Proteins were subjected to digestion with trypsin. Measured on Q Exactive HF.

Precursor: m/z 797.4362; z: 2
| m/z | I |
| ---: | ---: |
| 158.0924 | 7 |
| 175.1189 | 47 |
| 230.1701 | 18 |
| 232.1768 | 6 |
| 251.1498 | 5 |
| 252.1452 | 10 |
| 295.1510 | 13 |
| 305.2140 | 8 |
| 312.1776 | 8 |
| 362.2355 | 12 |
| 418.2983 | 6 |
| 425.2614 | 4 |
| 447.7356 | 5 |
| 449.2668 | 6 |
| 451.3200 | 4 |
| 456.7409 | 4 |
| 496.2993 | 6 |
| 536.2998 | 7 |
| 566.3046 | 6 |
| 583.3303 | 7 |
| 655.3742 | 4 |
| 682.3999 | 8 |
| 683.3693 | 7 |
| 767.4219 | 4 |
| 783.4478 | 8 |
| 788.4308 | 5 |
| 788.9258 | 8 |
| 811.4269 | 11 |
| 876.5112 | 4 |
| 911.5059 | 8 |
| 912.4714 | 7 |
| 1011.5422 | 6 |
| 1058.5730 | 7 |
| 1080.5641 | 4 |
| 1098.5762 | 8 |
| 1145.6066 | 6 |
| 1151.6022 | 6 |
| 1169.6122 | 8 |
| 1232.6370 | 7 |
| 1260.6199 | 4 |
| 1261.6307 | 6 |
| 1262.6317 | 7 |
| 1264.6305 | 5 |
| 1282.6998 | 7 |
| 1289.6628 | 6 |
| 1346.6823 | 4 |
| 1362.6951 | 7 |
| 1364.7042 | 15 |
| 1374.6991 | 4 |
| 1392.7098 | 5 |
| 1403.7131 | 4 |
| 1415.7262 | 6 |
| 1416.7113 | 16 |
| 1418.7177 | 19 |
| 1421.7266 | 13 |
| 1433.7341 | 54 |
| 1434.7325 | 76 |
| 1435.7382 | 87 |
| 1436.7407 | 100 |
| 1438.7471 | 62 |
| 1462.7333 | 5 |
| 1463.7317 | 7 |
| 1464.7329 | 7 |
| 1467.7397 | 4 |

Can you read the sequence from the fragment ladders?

Neutral mass 1592.858 Da (precursor m/z 797.4362, 2+).

y fragments, read from the C-terminus, starting with one water and one proton (19.018):
y1 175.1189: +156.1011 = R
y2 312.1776: +137.0587 = H
y3 425.2614: +113.0838 = L/I
y4 496.2993: +71.0379 = A
y5 583.3303: +87.0310 = S
y6 682.3999: +99.0696 = V
y7 783.4478: +101.0479 = T
y8 911.5059: +128.0581 = Q
y9 1058.5730: +147.0671 = F
y10 1145.6066: +87.0336 = S
y11 1232.6370: +87.0304 = S
MH+ minus the last y ion: 361.23 = G with the terminal +304.21

Beginning at a proton (1.007), read the b ions from the N-terminus:
b1 362.2355: +361.2282 = G with the terminal +304.21
b2 449.2668: +87.0313 = S
b3 536.2998: +87.0330 = S
b4 683.3693: +147.0695 = F
b5 811.4269: +128.0576 = Q
b6 912.4714: +101.0445 = T
b7 1011.5422: +99.0708 = V
b8 1098.5762: +87.0340 = S
b9 1169.6122: +71.0360 = A
b10 1282.6998: +113.0876 = L/I
The whole peptide (MH+ - H2O) lies 293.15 above the last b ion, matching possibly H + R (order not shown)

Match: [TMTpro]-GSSFQTVSALHR, calculated mass 1592.860 Da. The mass differences alone cannot distinguish L from I.

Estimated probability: 0.99
Explained peaks: y1 = 175.1189, y2 = 312.1776, y3 = 425.2614, y4 = 496.2993, y5 = 583.3303, y6 = 682.3999, y7 = 783.4478, y8 = 911.5059, y9 = 1058.5730, y10 = 1145.6066, y11 = 1232.6370, b1 = 362.2355, b2 = 449.2668, b3 = 536.2998, b4 = 683.3693, b5 = 811.4269, b6 = 912.4714, b7 = 1011.5422, b8 = 1098.5762, b9 = 1169.6122, b10 = 1282.6998, y1-NH3 = 158.0924, y2-NH3 = 295.1510, y5-NH3 = 566.3046, b8-H2O = 1080.5641, b9-H2O = 1151.6022, a4 = 655.3742, precursor-H2O^2+ = 788.4308, precursor-NH3^2+ = 788.9258, cleaved tag = 305.2140